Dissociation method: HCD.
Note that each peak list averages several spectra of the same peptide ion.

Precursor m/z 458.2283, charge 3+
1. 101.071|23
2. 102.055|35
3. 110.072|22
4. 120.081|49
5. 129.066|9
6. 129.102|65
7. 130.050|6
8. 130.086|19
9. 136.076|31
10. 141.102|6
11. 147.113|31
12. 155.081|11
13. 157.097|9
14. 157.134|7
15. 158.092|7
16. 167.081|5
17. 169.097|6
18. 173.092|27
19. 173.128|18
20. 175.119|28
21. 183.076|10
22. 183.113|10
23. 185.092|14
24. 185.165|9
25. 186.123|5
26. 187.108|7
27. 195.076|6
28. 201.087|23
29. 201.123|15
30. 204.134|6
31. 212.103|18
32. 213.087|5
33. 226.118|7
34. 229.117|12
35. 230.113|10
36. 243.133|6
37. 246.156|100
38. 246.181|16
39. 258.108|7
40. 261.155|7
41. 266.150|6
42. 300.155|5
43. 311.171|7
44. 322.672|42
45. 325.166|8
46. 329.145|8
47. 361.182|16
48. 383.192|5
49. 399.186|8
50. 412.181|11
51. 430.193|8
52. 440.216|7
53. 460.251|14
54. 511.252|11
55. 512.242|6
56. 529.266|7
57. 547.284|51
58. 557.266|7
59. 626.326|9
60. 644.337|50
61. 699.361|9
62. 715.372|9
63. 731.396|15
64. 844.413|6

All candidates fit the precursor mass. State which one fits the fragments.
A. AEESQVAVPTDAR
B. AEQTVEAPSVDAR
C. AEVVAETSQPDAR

B. b and y ion matches: 4 for A, 13 for B and 5 for C.

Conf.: high
Ions assigned:
m/z 101.071: Imm-Q
m/z 102.055: Imm-E
m/z 141.102: int AP-CO
m/z 157.097: int PS-CO
m/z 158.092: y1-NH3
m/z 167.081: int PS-H2O
m/z 169.097: int AP
m/z 173.092: a2
m/z 173.128: int TV-CO
m/z 175.119: y1
m/z 183.076: b2-H2O
m/z 183.113: int TV-H2O
m/z 185.092: int PS
m/z 187.108: int SV
m/z 201.087: b2
m/z 201.123: int TV
m/z 212.103: int QT-H2O
m/z 229.117: int VE
m/z 230.113: int QT
m/z 246.156: y2
m/z 258.108: int EQ
m/z 300.155: int VEA
m/z 322.672: y6++
m/z 329.145: b3
m/z 361.182: y3
m/z 399.186: int PSVD
m/z 412.181: b4-H2O
m/z 430.193: b4
m/z 460.251: y4
m/z 511.252: b5-H2O
m/z 529.266: b5
m/z 547.284: y5
m/z 626.326: y6-H2O
m/z 644.337: y6
m/z 715.372: y7
m/z 844.413: y8